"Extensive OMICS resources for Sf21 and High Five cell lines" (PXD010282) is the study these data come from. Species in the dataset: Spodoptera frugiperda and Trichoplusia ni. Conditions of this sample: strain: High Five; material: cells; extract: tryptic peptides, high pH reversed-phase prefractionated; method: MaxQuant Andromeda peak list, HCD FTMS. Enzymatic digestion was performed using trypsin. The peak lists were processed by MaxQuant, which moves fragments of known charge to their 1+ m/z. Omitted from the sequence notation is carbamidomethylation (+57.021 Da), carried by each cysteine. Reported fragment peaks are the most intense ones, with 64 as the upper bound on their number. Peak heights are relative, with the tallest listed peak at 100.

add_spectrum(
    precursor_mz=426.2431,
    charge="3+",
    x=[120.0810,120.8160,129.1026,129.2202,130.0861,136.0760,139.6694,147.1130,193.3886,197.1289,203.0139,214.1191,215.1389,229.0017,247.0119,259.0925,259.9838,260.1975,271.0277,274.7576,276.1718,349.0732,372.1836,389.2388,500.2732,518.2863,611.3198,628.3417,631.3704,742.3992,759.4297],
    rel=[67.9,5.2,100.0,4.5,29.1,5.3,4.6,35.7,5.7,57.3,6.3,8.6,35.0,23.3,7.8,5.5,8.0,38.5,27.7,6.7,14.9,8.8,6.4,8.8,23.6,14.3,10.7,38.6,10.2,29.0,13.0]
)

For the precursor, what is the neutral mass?
Take the m/z, subtract 1.00728, multiply what remains by 3, and you get 1275.707 Da.

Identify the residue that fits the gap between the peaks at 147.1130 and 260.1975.
Measured gap 113.0845 versus residue mass 113.0841: a match to leucine or isoleucine (L/I).

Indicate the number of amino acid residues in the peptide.
A total of 10 residues.

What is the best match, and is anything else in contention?
ELFKQLEELK (very strong, 99%)

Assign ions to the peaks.
immonium F at 120.08, y1-H2O at 129.10, y1-NH3 at 130.09, y1 at 147.11, a2 at 215.14, int EE at 259.09, y2 at 260.20, int FK at 276.17, y3 at 389.24, y4-H2O at 500.27, y4 at 518.29, b5-H2O at 628.34, y5 at 631.37, b6-NH3 at 742.40, b6 at 759.43

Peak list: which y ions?
y1, y2, y3, y4 and y5.

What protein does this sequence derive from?
Large ribosomal subunit protein uL29 (Q962T0, Spodoptera frugiperda), residues 16 to 25 (not unique: other genes encoding it, 2).